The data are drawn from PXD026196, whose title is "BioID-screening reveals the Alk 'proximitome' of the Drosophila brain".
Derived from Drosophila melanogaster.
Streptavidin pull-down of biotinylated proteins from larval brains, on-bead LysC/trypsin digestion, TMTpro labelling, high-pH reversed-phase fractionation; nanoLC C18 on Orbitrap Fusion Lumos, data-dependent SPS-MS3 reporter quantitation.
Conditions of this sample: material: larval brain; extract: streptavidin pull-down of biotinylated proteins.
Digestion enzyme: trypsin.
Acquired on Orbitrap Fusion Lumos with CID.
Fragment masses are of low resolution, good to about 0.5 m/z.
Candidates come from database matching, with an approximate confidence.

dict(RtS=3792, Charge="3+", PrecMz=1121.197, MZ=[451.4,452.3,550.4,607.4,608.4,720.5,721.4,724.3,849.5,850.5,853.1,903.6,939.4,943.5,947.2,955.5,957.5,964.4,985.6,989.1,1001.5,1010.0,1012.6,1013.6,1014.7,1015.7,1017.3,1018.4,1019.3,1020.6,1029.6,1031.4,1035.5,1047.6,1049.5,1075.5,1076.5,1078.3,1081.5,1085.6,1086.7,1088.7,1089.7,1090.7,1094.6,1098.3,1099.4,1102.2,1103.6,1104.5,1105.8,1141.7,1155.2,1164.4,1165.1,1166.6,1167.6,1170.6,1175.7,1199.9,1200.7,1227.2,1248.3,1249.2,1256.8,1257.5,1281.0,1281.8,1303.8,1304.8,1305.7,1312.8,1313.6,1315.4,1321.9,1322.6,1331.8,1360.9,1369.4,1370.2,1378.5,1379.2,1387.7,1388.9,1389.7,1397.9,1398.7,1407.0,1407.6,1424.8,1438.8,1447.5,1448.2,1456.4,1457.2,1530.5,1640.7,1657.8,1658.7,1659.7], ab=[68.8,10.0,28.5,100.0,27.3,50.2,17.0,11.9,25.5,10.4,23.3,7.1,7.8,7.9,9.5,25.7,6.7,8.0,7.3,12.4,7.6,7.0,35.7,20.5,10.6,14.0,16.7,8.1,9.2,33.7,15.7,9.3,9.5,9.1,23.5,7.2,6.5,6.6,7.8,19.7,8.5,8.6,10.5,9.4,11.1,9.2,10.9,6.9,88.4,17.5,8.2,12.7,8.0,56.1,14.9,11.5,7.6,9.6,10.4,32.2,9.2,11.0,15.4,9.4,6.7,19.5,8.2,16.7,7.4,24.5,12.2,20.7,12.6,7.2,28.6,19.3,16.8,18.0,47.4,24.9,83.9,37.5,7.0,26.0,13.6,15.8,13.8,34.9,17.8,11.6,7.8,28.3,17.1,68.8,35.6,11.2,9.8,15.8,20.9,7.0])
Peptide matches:
1. DTSPNANTYAPHTDATPSSEYEYELGVK[TMTpro] | almost certain
Mods: a TMTpro tag on K28 | Theoretical neutral mass: 3360.5595 Da | Protein: receptor protein-tyrosine kinase (Alk, Q7KJ08) | Protein's organism: Drosophila melanogaster | Residues the ladder does not order: D1-A6, T8-Y9, P11-A15, P17-E20
Fragment annotation:
451.4,y1
452.3,y1 isotope
550.4,y2
607.4,y3
608.4,y3 isotope
720.5,y4
721.4,y4 isotope
849.5,y5
850.5,y5 isotope
853.1,y12^2
903.6,y13^2
964.4,b9
1012.6,y6
1013.6,y6 isotope
1020.6,b20-H2O^2 or y25^3
1029.6,b20^2
1035.5,b10
1141.7,y7
1164.4,y18^2
1166.6,b22-H2O^2
1175.7,b22^2
1199.9,y19^2
1304.8,y8
1305.7,y8 isotope
1321.9,b24^2
1331.8,y21^2
1378.5,b25^2
1388.9,y22^2
1407.0,b26^2
1456.4,b27^2
1657.8,b16